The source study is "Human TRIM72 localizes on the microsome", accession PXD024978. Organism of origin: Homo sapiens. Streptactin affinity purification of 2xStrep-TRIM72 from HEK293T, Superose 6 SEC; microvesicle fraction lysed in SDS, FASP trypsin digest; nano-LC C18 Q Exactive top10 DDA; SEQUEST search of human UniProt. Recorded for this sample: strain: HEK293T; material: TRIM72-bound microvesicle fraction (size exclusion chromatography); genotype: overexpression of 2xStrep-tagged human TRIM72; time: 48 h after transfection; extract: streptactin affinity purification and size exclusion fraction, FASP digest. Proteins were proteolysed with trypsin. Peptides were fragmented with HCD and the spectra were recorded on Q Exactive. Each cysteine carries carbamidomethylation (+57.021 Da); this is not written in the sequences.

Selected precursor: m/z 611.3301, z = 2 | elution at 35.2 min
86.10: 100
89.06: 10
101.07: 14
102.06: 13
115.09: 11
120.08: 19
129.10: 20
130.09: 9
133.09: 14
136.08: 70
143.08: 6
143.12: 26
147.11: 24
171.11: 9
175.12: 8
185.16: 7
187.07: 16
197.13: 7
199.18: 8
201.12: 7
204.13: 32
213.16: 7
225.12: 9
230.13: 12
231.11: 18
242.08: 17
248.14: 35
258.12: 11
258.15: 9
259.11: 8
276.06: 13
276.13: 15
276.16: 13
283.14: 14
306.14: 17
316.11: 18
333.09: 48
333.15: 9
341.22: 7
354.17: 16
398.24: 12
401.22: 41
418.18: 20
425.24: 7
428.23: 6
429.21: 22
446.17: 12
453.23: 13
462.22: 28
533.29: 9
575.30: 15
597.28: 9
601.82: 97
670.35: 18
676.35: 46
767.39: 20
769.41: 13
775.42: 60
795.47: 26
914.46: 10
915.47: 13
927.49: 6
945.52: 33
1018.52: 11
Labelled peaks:
86.10: immonium L/I
101.07: a1
102.06: immonium E
120.08: immonium F
129.10: y1-H2O
130.09: y1-NH3
143.12: int. GI-CO
147.11: y1
171.11: int. GI
185.16: int. IV-CO
187.07: int. GE
201.12: int. VT
213.16: int. IV
248.14: a2
258.12: b2-H2O
258.15: y2-H2O
259.11: b2-NH3
276.13: b2
276.16: y2
316.11: int. GEE
428.23: b4-H2O
429.21: b4-NH3
462.22: y4
575.30: y5
601.82: parent-H2O(2+)
676.35: y6
775.42: y7
927.49: b9-H2O
945.52: y9
First choice: QFGIVTIGEEK via the M+1 peak - 90%
Modifications: none; Formula: C55H89N13O18; Calculated monoisotopic mass: 1219.6449 Da; Explained intensity: 54%; Backbone bonds with an ion: 7 of 10; Residues the ladder does not order: Q1-F2, G3-I4, G8-E9
Probable second peptide in the scan: [Gln->pyro-Glu]-QLEVVHTLDGK (2+, m/z 611.33): y2 204.13, b2 225.12, b3 354.17, b4 453.23, y5 533.29, y6 670.35, y7 769.41, b9 1018.52